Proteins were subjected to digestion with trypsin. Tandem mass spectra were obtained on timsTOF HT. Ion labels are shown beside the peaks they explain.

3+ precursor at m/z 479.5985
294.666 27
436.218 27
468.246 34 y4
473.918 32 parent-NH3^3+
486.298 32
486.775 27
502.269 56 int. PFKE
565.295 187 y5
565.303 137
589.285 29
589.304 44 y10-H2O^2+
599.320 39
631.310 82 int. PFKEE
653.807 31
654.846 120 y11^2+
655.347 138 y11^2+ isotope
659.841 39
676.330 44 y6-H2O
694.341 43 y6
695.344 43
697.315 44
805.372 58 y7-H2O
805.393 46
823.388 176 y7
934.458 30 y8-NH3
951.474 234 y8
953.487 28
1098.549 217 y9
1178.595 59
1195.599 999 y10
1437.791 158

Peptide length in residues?
12 residues long.

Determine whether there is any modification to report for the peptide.
The answer is no.

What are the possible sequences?
KLPFKEEPASYK (high)

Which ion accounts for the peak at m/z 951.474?
The ion observed at m/z 951.474 is y8. It represents the last 8 residues (KEEPASYK), charge 1+.

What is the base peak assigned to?
The signal at m/z 1195.599 is annotated y10: the last 10 residues (PFKEEPASYK), charge 1+.